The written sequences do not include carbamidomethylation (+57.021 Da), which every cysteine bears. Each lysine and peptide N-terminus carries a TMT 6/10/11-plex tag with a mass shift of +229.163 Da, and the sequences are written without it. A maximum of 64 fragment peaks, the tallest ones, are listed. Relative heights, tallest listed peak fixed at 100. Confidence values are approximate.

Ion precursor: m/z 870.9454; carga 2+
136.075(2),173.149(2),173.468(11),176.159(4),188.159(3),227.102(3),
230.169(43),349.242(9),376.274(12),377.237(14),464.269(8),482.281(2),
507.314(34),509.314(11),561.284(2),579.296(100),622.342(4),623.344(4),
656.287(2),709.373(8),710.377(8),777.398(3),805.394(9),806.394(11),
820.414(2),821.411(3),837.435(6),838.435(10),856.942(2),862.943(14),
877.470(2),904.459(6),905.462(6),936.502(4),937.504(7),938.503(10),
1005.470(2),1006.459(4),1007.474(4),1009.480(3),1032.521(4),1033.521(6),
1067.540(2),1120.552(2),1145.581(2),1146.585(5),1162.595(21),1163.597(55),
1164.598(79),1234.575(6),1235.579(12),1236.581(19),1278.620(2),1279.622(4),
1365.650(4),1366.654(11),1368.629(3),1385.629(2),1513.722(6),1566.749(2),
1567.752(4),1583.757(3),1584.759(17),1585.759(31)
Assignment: FSDPEVQSDMK 99%
Modifications: only the fixed ones | Chemical formula: C70[13C]8H123N15[15N]2O25S | Monoisotopic mass: 1739.8806 Da | Mass error: -2.5 ppm | Explained intensity: 43% | Protein: Heat shock protein 70-like protein (CTHT_0007430, G0RYP6) | Observed mass: 1739.876 Da
Matched peaks:
mz,ion
230.17,tag ion
349.24,a1
376.27,y1
377.24,b1
464.27,b2
507.31,y2
561.28,b3-H2O
579.30,b3
622.34,y3
656.29,PEVQSD internal
709.37,y4
777.40,a5
805.39,b5
837.44,y5
904.46,b6
905.46,b6 isotope
936.50,y6
1032.52,b7
1162.60,y8
1234.58,b9

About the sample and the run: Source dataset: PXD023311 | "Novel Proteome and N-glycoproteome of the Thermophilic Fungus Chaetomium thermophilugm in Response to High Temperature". Organism(s): Thermochaetoides thermophila. Sample conditions: strain: CGMCC 3.17990; material: mycelium; medium: CCM medium; time: 3 days growth; temperature: 30, 50 and 55 °C mixed in one TMT set; fraction: 7. Proteins were proteolysed with trypsin. Spectra from Q Exactive Plus, fragmentation method HCD.